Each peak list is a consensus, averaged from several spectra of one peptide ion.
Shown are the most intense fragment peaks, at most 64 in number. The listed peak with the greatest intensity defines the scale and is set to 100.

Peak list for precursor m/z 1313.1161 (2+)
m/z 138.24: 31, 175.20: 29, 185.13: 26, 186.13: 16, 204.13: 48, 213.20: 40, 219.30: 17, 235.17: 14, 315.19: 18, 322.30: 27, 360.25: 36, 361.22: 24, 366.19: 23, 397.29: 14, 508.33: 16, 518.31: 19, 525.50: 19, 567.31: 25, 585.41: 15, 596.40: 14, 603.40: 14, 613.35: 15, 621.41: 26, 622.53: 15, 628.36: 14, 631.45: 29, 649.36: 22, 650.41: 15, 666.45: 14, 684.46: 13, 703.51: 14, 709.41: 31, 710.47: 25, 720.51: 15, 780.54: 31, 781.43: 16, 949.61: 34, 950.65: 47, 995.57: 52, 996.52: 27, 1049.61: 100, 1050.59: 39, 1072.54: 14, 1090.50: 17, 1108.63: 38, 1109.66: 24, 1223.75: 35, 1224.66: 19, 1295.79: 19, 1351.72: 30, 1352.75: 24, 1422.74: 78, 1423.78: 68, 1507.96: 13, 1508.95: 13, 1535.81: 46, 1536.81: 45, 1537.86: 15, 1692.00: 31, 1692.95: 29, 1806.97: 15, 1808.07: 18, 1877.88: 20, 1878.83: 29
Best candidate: SM(+15.99)EDGLVADGVIAQDISQASNFWR (high)
Modifications: oxidation on M2
Chemical formula: C112H173N31O40S
Calculated mass: 2624.2177 Da
Fragment annotation: y1 = 175.20 | b2 = 235.17 | y2 = 361.22 | y3 = 508.33 | b5-H2O = 518.31 | a6 = 621.41 | b6-H2O = 631.45 | b6 = 649.36 | y5 = 709.41 | y6 = 780.54 | y6 isotope = 781.43 | y8 = 995.57 | y8 isotope = 996.52 | b11-H2O = 1072.54 | b11 = 1090.50 | y9 = 1108.63 | y9 isotope = 1109.66 | y10 = 1223.75 | y10 isotope = 1224.66 | y11 = 1351.72 | y11 isotope = 1352.75 | y12 = 1422.74 | y12 isotope = 1423.78 | y13 = 1535.81 | y13 isotope = 1536.81 | y15 = 1692.00 | y15 isotope = 1692.95 | y16 = 1806.97 | y16 isotope = 1808.07 | y17 = 1877.88 | y17 isotope = 1878.83

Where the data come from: The biological source of the sample is Zea mays. Fragmentation was done with HCD. Fragments were measured at unit resolution, so match them within 0.5 m/z.